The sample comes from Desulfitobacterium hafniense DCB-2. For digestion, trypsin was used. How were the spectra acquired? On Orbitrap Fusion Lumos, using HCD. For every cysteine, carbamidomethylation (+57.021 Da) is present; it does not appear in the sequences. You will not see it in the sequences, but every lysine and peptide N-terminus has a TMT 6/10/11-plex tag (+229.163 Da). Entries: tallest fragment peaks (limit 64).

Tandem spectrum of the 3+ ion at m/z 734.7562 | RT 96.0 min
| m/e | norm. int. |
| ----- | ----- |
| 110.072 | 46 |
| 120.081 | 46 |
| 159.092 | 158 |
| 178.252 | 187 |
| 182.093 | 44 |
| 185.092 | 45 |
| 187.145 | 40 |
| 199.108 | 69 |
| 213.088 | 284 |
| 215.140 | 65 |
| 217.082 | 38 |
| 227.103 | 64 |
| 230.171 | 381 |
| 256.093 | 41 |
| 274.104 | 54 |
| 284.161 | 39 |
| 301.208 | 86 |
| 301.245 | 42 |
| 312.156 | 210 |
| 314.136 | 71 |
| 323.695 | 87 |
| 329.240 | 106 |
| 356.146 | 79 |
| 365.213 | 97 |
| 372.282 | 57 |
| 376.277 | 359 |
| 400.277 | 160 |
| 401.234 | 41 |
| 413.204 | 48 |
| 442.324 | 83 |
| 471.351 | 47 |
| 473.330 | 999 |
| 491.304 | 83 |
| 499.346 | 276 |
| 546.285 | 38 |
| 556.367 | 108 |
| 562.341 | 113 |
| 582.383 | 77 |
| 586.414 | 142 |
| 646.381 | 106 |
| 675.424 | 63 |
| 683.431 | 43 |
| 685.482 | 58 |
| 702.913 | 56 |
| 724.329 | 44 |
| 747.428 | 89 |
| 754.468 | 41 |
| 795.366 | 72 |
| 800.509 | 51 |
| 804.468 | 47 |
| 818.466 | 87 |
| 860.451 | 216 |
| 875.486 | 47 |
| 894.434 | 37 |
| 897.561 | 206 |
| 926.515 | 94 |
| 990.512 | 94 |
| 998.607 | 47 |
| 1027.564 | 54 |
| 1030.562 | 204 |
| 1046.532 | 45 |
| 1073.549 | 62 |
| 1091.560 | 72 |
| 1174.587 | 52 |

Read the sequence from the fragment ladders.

Precursor record: m/z 734.7562 | charge 3+ | neutral mass 2201.247 Da.

Start at 19.018 (water plus a proton) and follow the y series from the C-terminus:
y1 376.277: +357.259 = K(+229.16)
y2 473.330: +97.053 = P
y3 586.414: +113.084 = L/I
y4 685.482: +99.068 = V
y5 800.509: +115.027 = D
y6 897.561: +97.052 = P
y7 998.607: +101.046 = T
Remainder from the last y ion to MH+: 1203.65 = a gap of unknown composition

Reading the b ions from the N-terminus, with a proton (1.007) as the start:
b1 301.208: +300.201 = A with the terminal +229.16
b2 400.277: +99.069 = V
b3 499.346: +99.069 = V
b4 646.381: +147.035 = M(+15.99)
b5 747.428: +101.047 = T
b6 818.466: +71.038 = A
b7 875.486: +57.020 = G
b8 990.512: +115.026 = D
b9 1091.560: +101.048 = T

Joining the ladders at b 1091.560 and y 998.607: 113.09 = L/I

The match is the peptide AVVM(ox)TAGDTITPDVLPK. Its calculated mass is 2201.238 Da. The mass differences alone cannot distinguish L from I.

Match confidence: very high
Peak identities:
376.277 y1
473.330 y2
586.414 y3
685.482 y4
800.509 y5
897.561 y6
998.607 y7
301.208 b1
400.277 b2
499.346 b3
646.381 b4
747.428 b5
818.466 b6
875.486 b7
990.512 b8
1091.560 b9
582.383 b4-CH4SO
683.431 b5-CH4SO
754.468 b6-CH4SO
926.515 b8-CH4SO
1027.564 b9-CH4SO
1073.549 b9-H2O
372.282 a2
471.351 a3
185.092 internal PD-CO
187.145 internal TI-CO
199.108 internal TP
213.088 internal PD
215.140 internal TI
217.082 internal DT
256.093 internal GDT-H2O
274.104 internal GDT
312.156 internal PDV
314.136 internal TPD
413.204 internal TPDV
230.171 whole tag